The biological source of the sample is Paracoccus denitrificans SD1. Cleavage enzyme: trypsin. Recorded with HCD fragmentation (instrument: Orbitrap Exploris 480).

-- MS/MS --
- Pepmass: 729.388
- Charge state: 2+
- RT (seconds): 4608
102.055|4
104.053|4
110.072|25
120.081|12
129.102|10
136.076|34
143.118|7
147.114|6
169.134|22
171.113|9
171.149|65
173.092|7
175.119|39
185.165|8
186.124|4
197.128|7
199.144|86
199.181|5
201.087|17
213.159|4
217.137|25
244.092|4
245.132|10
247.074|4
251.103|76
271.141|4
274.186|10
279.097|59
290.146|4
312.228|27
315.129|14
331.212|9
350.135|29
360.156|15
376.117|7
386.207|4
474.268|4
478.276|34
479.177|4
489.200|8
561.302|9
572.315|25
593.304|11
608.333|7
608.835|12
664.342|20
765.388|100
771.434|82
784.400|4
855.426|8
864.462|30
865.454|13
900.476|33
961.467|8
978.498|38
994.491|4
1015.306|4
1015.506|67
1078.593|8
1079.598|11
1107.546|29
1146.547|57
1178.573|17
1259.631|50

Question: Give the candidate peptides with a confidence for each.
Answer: {"VVLMDEPLSALDR": "99%"}

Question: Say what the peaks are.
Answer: 175.119 y(1), 290.146 y(2), 474.268 y(4), 561.302 y(5), 771.434 y(7), 900.476 y(8), 1015.506 y(9), 1146.547 y(10), 1259.631 y(11), 199.144 b(2), 312.228 b(3), 386.207 y(3)-NH3, 171.149 a(2), 360.156 internal LMD, 376.117 internal MDE, 489.200 internal LMDE, 102.055 immonium E, 104.053 immonium M
Another precursor seems to contribute: DYAENVTADFGVR [z=2] - 274.186 y(2), 279.097 b(2), 331.212 y(3), 350.135 b(3), 478.276 y(4), 479.177 b(4), 593.304 y(5), 664.342 y(6), 765.388 y(7), 864.462 y(8), 978.498 y(9), 1107.546 y(10), 1178.573 y(11)